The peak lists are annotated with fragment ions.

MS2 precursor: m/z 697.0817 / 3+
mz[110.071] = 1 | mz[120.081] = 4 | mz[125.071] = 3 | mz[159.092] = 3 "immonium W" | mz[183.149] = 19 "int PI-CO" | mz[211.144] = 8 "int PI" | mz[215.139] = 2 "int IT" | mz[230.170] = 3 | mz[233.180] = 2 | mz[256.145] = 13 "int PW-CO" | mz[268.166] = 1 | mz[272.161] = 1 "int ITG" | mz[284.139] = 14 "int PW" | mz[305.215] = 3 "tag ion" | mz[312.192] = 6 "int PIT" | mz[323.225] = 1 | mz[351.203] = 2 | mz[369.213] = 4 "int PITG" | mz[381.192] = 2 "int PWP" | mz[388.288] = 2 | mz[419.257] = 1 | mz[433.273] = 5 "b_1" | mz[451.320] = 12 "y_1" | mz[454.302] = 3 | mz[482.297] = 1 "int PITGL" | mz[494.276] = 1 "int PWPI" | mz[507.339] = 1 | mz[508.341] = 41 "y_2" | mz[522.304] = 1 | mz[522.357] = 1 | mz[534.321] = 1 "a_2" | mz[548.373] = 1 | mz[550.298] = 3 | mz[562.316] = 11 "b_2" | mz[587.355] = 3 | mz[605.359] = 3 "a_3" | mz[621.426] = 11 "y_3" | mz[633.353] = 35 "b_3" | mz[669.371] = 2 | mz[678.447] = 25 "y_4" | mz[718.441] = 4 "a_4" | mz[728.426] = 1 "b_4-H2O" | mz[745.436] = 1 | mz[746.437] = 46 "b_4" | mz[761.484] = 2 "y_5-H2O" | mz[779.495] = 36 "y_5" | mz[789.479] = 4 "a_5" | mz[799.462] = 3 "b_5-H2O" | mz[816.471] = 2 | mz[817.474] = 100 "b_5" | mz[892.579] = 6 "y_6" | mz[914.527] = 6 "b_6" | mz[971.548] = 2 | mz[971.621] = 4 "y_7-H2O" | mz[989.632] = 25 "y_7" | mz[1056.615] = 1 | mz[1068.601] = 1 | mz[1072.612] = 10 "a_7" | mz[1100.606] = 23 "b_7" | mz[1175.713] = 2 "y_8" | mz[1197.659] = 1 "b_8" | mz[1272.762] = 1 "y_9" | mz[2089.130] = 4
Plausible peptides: {"[TMTpro]-QEALAPWPITGLGK[TMTpro]": 0.99}
Mods: a TMTpro tag on the N-terminus and a TMTpro tag on K14
Molecular formula: C85[13C]14H159N19[15N]4O25
Theoretical neutral mass: 2088.2229 Da
Share of listed intensity explained: 91%
Cleavages seen: 13 of 13
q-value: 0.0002
Precursor neutral mass: 2088.223 Da

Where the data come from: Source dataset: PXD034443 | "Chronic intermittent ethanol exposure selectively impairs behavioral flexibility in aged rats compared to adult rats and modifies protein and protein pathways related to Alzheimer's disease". Species of origin: Rattus norvegicus. Experimental condition: material: hippocampus; time: young adult (8 weeks old at start); tmt mix: ethanol gavage and water gavage rats; fraction: 14. The digestion used trypsin. Spectra were acquired on Q Exactive HF.